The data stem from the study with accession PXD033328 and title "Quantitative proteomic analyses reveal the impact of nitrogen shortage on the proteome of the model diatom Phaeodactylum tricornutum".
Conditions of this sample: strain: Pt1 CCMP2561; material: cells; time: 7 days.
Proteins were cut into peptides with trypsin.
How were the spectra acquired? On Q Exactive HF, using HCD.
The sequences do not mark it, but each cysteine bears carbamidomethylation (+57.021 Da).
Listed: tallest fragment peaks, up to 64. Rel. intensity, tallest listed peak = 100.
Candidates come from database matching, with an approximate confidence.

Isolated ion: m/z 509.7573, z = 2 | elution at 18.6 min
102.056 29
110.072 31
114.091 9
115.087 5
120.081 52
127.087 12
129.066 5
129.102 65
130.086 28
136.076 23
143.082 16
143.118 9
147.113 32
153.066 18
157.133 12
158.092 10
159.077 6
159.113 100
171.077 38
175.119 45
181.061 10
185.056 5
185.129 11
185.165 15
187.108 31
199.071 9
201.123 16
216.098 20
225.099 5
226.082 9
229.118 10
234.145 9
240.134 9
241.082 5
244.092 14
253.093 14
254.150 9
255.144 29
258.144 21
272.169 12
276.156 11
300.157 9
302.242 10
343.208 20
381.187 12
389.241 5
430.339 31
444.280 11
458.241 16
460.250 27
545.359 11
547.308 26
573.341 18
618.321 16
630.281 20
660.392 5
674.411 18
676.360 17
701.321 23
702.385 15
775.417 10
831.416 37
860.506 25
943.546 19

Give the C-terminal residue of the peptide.
Residue: lysine (K).

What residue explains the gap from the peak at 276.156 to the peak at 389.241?
Delta = 113.085; match: leucine or isoleucine (L/I) (residue mass 113.084).

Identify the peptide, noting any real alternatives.
NEDIGTIEK [99%]

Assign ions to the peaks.
y1 147.113; y2 276.156; y3 389.241; y5 547.308; y6 660.392; y7 775.417; b2 244.092; y1-18 129.102; y1-17 130.086; y2-18 258.144; b2-18 226.082; a2 216.098; E immonium 102.056